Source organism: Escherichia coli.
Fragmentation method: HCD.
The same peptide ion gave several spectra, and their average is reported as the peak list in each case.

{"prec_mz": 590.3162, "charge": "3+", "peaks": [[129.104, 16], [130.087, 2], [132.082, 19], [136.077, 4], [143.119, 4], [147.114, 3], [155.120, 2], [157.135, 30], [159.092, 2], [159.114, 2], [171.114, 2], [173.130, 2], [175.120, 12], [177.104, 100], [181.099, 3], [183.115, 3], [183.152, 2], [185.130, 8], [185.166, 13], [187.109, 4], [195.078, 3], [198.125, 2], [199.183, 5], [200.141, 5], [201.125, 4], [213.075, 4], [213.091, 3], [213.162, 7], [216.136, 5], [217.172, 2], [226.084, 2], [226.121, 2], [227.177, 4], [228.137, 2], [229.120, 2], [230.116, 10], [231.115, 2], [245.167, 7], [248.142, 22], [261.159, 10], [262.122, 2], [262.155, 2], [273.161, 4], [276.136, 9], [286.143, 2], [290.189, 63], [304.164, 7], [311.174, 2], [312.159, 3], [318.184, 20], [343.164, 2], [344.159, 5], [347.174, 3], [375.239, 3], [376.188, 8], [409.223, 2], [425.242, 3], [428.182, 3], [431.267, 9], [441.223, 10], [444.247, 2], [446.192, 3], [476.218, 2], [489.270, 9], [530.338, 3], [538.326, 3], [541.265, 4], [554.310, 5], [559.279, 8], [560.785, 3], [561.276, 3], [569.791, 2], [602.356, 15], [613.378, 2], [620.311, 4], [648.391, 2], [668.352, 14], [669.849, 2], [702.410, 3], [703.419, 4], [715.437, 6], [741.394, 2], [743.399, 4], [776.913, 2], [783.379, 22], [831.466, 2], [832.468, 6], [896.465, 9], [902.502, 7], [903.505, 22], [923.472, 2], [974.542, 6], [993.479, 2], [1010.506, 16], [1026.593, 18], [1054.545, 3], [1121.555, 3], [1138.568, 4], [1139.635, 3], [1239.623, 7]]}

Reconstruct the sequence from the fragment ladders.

Precursor (3+) at m/z 590.3162: neutral mass 1767.927 Da.

Starting from water plus a proton (19.018), the y series reads from the C-terminus:
y1 175.120: +156.102 = R
y2 304.164: +129.044 = E
y3 441.223: +137.059 = H
y4 554.310: +113.087 = L/I
y5 668.352: +114.042 = N
y6 783.379: +115.027 = D
y7 896.465: +113.086 = L/I
y8 1010.506: +114.041 = N
y9 1138.568: +128.062 = Q
y10 1239.623: +101.055 = T
Subtracting the last y ion from MH+: 529.31 = a gap that this step does not resolve

b series, N-terminal residue first, counted from a proton (1.007):
b? 318.184: +317.177 = a gap that this step does not resolve
b? 431.267: +113.083 = L/I
b? 530.338: +99.071 = V

The steps fix [317.177 Da]LVTQNLDNLHER, where a mass stands for residues that they leave open. L = Leu or Ile.

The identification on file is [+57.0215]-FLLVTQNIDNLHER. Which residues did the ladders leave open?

317.177 Da is [+57.0215]-FL, whose residues add up to 317.174.
The whole peptide comes to 1767.927 Da, against 1767.927 measured.

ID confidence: 99%
Fragment ions: int VT-CO 173.13, y(1) 175.12, a(1) 177.10, int VT-H2O 183.12, int LV-CO 185.17, int LL-CO 199.18, int NI-CO 200.14, int VT 201.13, int LV 213.16, int LL 227.18, int NI 228.14, int ID 229.12, int TQ 230.12, int TQ 13C 231.12, a(2) 290.19, y(2) 304.16, b(2) 318.18, int NID 343.16, int TQN 344.16, b(3) 431.27, y(3) 441.22, b(4) 530.34, y(4) 554.31, y(9)-H2O++ 560.79, y(9)-NH3++ 561.28, y(9)++ 569.79, b(5)-H2O 613.38, y(10)++ 620.31, y(5) 668.35, y(11)++ 669.85, y(6) 783.38, y(7) 896.47, y(8)-NH3 993.48, y(8) 1010.51, y(9) 1138.57, y(10) 1239.62